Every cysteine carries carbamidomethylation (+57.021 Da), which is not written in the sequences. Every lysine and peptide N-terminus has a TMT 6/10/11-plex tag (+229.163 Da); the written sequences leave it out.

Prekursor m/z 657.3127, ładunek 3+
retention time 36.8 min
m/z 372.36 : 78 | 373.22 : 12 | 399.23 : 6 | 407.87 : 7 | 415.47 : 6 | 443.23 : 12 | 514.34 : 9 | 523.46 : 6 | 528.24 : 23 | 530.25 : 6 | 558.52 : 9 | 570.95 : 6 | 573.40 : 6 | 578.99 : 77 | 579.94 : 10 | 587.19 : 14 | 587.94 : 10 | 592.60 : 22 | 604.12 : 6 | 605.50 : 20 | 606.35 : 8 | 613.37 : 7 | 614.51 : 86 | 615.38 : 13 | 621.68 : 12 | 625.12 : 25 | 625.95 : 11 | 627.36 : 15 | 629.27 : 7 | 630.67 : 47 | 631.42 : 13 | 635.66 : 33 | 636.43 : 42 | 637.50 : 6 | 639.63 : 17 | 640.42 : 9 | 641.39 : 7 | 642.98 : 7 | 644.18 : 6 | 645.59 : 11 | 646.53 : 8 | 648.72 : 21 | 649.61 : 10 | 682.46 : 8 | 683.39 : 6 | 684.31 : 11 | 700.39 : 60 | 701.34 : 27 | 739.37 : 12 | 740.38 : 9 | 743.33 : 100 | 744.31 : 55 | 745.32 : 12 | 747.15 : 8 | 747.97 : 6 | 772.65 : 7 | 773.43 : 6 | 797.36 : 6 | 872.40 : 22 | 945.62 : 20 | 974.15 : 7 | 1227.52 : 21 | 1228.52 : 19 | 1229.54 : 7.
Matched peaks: no ion series assigned
Best candidate: unassigned

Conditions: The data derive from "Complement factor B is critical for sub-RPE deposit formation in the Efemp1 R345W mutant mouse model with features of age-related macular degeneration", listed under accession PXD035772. Species: Mus musculus. Proteolysis was carried out with trypsin. For these measurements the instrument was Orbitrap Fusion Lumos and fragmentation was done by CID. Low-resolution MS/MS; allow 0.5 m/z on fragment masses.